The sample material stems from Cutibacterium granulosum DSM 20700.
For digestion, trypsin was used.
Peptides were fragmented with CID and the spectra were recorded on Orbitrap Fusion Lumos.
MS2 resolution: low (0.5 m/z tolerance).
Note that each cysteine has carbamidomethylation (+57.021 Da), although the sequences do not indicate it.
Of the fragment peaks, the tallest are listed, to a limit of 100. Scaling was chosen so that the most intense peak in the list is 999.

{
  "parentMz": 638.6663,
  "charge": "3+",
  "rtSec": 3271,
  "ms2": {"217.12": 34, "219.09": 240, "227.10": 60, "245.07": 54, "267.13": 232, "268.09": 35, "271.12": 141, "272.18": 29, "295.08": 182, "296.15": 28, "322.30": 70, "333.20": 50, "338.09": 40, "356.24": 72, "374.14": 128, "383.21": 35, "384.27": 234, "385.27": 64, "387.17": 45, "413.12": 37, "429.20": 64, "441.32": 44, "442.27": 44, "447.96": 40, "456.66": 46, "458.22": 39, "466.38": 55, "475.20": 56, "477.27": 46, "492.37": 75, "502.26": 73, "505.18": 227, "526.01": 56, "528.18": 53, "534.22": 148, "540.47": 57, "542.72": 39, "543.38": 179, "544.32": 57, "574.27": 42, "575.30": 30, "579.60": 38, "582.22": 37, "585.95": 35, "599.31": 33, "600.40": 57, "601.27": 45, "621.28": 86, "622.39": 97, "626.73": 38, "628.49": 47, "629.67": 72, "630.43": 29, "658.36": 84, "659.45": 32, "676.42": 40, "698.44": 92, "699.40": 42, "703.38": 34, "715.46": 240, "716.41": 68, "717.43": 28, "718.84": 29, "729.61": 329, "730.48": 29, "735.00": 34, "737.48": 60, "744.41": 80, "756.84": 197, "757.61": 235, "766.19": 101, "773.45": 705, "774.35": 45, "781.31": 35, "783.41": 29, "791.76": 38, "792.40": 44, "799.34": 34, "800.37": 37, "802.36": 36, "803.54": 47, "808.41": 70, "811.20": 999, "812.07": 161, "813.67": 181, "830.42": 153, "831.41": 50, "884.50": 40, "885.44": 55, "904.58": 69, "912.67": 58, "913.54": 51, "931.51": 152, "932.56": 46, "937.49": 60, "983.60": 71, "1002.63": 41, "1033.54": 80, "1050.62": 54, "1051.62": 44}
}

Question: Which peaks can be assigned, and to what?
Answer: 333.20 y3, 543.38 y5, 658.36 y6, 715.46 y7, 830.42 y8, 931.51 y9, 766.19 y16^2, 271.12 b3, 384.27 b4, 441.32 b5, 599.31 b7, 698.44 b8, 983.60 b11, 813.67 y17-H2O^2, 385.27 b4 13C, 544.32 y5 13C, 659.45 y6 13C, 699.40 b8 13C, 716.41 y7 13C, 831.41 y8 13C, 932.56 y9 13C

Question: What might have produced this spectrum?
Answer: AAQLGSAVTLATDGDPIDAK
Reliability: very strong, 99%

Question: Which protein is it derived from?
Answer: Phosphocarrier protein HPr (H641_03667, U1EZU4), residues 26 to 45 (not unique: other genes encoding it, 1).

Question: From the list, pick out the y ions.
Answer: y3, y5, y6, y7, y8, y9 and y16.